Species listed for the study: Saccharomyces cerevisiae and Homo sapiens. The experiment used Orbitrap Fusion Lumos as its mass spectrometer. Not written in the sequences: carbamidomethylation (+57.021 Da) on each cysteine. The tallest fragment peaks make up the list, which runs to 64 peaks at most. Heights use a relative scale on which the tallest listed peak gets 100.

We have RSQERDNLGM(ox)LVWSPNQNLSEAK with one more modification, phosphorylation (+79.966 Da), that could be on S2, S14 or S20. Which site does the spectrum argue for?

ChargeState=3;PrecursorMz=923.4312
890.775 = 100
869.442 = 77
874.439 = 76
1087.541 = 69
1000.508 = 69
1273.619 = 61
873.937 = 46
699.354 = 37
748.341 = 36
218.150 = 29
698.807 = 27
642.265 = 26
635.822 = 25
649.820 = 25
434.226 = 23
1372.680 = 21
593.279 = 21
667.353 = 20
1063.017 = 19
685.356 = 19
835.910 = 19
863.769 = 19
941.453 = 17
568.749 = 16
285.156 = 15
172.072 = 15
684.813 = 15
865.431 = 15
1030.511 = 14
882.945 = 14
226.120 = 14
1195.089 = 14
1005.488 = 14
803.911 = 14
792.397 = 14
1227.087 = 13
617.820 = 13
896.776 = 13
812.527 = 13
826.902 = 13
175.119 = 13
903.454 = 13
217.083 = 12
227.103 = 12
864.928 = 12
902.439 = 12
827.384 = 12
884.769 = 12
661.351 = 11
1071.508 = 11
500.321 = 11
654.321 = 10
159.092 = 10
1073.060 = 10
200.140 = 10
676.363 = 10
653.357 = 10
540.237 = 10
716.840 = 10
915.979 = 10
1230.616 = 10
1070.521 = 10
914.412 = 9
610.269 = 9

The assignment to S2 agrees with b12++ at 748.341, y10 at 1087.541 and y11 at 1273.619, while the assignment to S14 does not. Checked against y9 at 1000.508, y10 at 1087.541 and y11 at 1273.619: S2 fits, no fit for S20. RS(ph)QERDNLGM(ox)LVWSPNQNLSEAK, with S2 as the site.

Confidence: secure
Interpreted peaks: 159.092 imm W, 200.140 y2-H2O, 217.083 int(SE), 218.150 y2, 285.156 int(NLG), 434.226 y4, 540.237 b8++, 568.749 b9++, 593.279 b10-H3PO4++, 642.265 b10++, 649.820 b11-H3PO4++, 654.321 int(PNQNLS), 661.351 y6, 698.807 b11++, 699.354 b12-H3PO4++, 748.341 b12++, 792.397 b13-H3PO4++, 835.910 b14-H3PO4++, 890.775 precursor-H3PO4+++, 903.454 y8, 941.453 b16-H3PO4++, 1000.508 y9, 1005.488 b17-H3PO4++, 1070.521 y10-NH3, 1071.508 y10-NH3 isotope, 1087.541 y10, 1227.087 b21-H3PO4++, 1273.619 y11, 1372.680 y12